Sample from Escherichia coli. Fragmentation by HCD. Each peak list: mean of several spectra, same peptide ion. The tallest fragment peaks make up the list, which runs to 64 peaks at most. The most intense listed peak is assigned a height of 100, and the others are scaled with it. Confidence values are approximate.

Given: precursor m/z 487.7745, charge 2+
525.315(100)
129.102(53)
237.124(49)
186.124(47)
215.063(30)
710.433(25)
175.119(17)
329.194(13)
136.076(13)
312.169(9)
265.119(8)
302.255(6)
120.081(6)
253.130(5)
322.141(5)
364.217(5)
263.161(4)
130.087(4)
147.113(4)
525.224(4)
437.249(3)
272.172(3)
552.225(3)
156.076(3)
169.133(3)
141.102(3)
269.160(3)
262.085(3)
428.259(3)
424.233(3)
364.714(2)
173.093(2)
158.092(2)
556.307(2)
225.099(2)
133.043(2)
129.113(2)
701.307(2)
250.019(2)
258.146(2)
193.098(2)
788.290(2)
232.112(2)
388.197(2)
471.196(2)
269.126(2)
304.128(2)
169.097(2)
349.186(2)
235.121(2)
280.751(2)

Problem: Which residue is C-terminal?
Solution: R, that is, arginine.

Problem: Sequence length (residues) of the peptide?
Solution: Number of residues: 9.

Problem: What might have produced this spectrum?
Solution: TYGKPVPGR - firm, 99%

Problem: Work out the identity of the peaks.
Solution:
129.113: imm. R
136.076: imm. Y
158.092: y(1)-NH3
175.119: y(1)
186.124: int GK
237.124: a(2)
263.161: y(5)²⁺
265.119: b(2)
304.128: b(3)-H2O
312.169: y(3)-NH3
322.141: b(3)
329.194: y(3)
349.186: int YGK
428.259: y(4)
437.249: y(8)²⁺
525.315: y(5)
710.433: y(7)

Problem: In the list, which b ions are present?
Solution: b2 and b3.

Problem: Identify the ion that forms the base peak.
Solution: m/z 525.315, ion y(5), the last 5 residues (PVPGR), charge 1+.